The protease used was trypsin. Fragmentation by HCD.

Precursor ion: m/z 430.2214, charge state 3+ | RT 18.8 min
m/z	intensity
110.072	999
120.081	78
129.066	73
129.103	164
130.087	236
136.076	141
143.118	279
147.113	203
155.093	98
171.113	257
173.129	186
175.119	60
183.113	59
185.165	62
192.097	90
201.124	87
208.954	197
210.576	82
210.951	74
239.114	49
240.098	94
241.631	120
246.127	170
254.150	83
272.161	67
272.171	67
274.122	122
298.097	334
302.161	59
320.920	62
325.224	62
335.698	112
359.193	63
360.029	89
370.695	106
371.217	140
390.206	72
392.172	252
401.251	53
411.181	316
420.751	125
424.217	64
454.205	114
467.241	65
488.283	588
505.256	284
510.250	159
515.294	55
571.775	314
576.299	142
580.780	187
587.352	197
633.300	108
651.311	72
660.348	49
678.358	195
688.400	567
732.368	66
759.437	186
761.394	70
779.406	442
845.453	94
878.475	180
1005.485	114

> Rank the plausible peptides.
1) HC[Carbamidomethyl]LVTYRPDK	confident

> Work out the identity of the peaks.
110.07 -> H immonium, 129.10 -> y1-H2O, 130.09 -> y1-NH3, 136.08 -> Y immonium, 147.11 -> y1, 173.13 -> internal VT-CO, 183.11 -> internal VT-H2O, 201.12 -> internal VT, 246.13 -> internal C[Carbamidomethyl]L-CO, 274.12 -> internal C[Carbamidomethyl]L, 298.10 -> b2, 359.19 -> y3, 390.21 -> y6++, 411.18 -> b3, 424.22 -> precursor-H2O+++, 505.26 -> b8-H2O++, 510.25 -> b4, 515.29 -> y4, 571.78 -> b9++, 576.30 -> y9++, 660.35 -> y5-H2O, 678.36 -> y5, 761.39 -> y6-H2O, 779.41 -> y6, 878.48 -> y7

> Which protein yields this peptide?
E3 ubiquitin-protein ligase RFWD3 (RFWD3, Q6PCD5), residues 649 to 658.

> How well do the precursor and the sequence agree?
The deviation from the calculated m/z of 430.2204 is +2.3 ppm.

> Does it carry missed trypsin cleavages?
There are none.